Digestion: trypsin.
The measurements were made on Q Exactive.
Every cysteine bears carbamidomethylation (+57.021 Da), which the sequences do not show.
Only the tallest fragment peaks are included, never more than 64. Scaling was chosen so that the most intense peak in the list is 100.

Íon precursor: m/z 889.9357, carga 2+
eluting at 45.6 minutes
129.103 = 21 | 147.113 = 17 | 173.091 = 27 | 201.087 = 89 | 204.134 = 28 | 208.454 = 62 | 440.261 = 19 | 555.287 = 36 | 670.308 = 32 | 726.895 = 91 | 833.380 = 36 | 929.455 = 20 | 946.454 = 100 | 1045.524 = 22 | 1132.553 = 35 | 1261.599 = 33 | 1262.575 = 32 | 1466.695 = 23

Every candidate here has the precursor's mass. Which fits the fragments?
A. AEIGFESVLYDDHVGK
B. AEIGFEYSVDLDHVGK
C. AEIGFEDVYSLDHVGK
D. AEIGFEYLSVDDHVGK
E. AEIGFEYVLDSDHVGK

A, sequence AEIGFESVLYDDHVGK. The b and y ion matches total 11 for A, 7 for B, 7 for C, 8 for D and 7 for E.

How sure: 99%
Peak assignments:
147.113 y1+
204.134 y2+
440.261 y4+
555.287 y5+
670.308 y6+
833.380 y7+
946.454 y8+
1045.524 y9+
1132.553 y10+
1261.599 y11+
201.087 b2+
129.103 y1-H2O+
173.091 a2+